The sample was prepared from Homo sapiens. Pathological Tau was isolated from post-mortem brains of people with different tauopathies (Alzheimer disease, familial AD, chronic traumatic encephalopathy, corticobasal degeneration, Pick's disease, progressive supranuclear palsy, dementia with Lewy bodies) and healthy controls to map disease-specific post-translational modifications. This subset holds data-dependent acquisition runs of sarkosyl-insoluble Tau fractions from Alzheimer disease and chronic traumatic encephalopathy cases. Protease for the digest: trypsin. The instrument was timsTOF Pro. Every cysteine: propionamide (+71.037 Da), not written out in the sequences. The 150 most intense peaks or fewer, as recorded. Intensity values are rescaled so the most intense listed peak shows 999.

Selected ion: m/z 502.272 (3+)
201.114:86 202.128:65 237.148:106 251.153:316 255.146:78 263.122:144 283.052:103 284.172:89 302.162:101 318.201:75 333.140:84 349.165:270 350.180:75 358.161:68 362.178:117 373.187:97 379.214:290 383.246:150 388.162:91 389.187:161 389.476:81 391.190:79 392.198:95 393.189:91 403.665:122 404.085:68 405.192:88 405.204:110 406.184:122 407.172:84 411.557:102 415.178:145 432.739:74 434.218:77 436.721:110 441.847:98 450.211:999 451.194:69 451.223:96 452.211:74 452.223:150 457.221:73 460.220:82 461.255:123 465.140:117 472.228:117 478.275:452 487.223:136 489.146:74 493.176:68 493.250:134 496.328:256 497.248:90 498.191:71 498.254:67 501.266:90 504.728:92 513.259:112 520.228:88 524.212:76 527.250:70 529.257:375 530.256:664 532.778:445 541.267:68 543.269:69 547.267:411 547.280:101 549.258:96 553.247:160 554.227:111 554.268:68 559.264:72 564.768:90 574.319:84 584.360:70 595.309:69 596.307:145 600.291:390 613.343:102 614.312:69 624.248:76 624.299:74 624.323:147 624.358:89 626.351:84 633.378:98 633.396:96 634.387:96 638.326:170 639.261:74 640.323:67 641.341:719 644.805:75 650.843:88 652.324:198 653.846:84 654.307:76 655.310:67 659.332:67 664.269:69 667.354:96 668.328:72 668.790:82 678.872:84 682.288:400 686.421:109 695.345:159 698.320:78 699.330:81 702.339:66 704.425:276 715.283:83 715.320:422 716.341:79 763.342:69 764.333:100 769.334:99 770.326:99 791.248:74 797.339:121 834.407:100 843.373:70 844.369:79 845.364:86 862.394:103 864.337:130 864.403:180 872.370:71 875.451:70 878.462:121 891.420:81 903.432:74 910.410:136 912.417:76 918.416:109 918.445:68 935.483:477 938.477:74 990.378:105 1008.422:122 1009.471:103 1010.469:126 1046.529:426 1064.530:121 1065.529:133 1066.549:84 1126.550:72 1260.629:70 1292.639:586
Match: VIDIEGCAHIVHK
Conf.: 0.99
Modifications: only the fixed ones | Monoisotopic mass: 1503.7868 Da | Cleavages seen: 9 of 12 | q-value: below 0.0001 | Protein match: Cystathionine gamma-lyase (CTH, P32929) | Residues: 166-178 | Organism: Homo sapiens | Neutral mass: 1503.794 Da
Matched peaks: 284.17: y2 | 383.25: y3 | 496.33: y4 | 633.38: y5 | 704.43: y6 | 878.46: y7 | 935.48: y8 | 1064.53: y9 | 532.78: y9++ | 1292.64: y11 | 1009.47: b9 | 918.45: y8-NH3 | 1046.53: y9-H2O | 1010.47: b9 iso1 | 1065.53: y9 iso1